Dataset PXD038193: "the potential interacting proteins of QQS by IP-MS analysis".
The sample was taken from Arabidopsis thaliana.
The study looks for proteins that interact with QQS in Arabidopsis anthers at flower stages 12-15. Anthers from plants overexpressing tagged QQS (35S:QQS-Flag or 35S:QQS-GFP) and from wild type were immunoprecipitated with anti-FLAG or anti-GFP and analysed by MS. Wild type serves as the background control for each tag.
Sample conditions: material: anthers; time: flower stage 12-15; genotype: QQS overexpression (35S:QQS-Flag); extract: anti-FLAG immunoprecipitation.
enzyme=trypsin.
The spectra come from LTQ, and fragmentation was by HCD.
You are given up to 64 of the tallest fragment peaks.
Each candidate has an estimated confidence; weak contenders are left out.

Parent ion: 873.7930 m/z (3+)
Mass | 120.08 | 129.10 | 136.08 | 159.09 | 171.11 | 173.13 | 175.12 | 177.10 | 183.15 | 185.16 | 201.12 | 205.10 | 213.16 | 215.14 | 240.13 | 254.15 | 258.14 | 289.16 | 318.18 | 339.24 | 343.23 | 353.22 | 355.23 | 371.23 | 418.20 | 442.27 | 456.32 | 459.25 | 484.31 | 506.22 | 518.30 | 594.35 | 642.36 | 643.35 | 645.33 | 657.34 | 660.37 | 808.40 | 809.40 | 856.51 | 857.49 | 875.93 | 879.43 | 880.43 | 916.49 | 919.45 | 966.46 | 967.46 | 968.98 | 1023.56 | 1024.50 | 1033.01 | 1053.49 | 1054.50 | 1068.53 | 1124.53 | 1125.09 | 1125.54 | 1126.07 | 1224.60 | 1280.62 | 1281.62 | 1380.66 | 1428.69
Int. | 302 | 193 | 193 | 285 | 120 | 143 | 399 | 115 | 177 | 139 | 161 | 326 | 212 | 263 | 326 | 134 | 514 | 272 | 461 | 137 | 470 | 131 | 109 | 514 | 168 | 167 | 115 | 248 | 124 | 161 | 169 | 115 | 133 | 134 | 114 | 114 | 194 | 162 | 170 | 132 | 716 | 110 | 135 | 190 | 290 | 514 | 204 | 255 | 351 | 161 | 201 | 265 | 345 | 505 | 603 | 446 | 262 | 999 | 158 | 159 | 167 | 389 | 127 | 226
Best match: LSGLLAQVSSEEDFTGKPGQSTVLR
Chance of being right: 90%
Elemental formula: C113H187N31O40
Theoretical neutral mass: 2618.3552 Da
Explained intensity: 37%
Backbone bonds with an ion: 10 of 24
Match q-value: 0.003
Termini: one end was not made by the enzyme
Order taken from the database: L1-S2, S10-K17, P18-L24
Assigned peaks:
175.12: y1
857.49: y8
875.93: y16^2+
919.45: y17^2+
968.98: y18^2+
1033.01: y19^2+
1068.53: y20^2+
201.12: b2
258.14: b3
371.23: b4
484.31: b5
1024.50: y19-NH3^2+
240.13: b3-H2O
353.22: b4-H2O
173.13: a2
343.23: a4
456.32: a5
355.23: int(GLLA)
120.08: Imm-F